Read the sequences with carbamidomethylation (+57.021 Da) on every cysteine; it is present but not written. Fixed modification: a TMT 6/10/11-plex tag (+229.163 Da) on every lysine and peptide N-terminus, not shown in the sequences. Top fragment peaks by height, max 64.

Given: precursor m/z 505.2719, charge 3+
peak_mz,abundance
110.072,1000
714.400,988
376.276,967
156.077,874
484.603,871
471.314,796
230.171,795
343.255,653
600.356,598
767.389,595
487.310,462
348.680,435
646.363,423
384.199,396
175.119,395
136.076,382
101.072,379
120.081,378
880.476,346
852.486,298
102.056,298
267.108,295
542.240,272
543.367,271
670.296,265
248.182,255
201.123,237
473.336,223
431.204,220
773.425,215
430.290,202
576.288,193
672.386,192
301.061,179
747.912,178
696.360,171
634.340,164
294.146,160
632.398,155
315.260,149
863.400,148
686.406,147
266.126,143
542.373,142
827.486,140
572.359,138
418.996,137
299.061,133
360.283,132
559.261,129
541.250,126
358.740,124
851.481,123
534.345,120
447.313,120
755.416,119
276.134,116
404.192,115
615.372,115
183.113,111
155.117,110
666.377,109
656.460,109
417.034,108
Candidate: LQENLQQFQH
Match confidence: 99%
Could also be: n/a
Mods: only the fixed ones; Molecular formula: C64[13C]4H105N18[15N]O20; Theoretical neutral mass: 1512.7888 Da; Mass error: +3.4 ppm; Explained intensity: 46%; Cleavages seen: 8 of 9; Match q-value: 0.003; Protein match: Syntaxin-12 (Stx12, G3V7P1); Protein positions: 59-68; Order not shown by the fragments: F8-Q9
Identified fragments:
* 156.077 = y1
* 431.204 = y3
* 559.261 = y4
* 343.255 = b1
* 471.314 = b2
* 600.356 = b3
* 714.400 = b4
* 827.486 = b5
* 266.126 = y2-H2O
* 267.108 = y2-NH3
* 541.250 = y4-H2O
* 542.240 = y4-NH3
* 670.296 = y5-NH3
* 315.260 = a1
* 572.359 = a3
* 686.406 = a4
* 404.192 = int(QQF)
* 101.072 = Q immonium
* 102.056 = E immonium
* 110.072 = H immonium
* 120.081 = F immonium
* 230.171 = intact tag

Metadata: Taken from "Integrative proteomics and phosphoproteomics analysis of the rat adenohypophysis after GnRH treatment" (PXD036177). The sample originates from Rattus norvegicus. Experimental condition: material: adenohypophysis; multiplexed conditions: negative control and GnRH (gonadorelin) treated. enzyme=trypsin. Peptides were fragmented with HCD and the spectra were recorded on Q Exactive HF.